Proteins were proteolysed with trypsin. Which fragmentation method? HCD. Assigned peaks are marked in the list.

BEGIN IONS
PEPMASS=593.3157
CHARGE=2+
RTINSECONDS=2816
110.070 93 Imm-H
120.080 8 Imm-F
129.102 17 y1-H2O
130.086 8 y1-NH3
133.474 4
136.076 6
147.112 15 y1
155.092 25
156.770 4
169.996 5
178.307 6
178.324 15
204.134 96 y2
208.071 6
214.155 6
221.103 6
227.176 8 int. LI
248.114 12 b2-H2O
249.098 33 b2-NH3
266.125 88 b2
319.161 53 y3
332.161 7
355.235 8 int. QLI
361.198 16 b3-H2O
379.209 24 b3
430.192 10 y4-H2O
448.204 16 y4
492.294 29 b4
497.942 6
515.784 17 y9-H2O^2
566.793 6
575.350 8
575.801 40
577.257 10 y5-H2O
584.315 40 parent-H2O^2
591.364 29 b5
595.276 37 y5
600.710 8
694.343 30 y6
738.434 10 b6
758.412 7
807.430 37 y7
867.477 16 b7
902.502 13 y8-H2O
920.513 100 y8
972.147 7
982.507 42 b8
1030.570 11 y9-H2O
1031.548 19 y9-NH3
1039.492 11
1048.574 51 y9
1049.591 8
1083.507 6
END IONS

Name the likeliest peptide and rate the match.
HQLIVFEN[Deamidated]GK (0.99)

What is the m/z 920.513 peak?
Peak m/z 920.513 -> y8: the last 8 residues (LIVFENGK), charge 1+.

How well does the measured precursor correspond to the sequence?
-1.8 ppm, based on a calculated m/z of 593.3168.

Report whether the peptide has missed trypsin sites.
None were missed.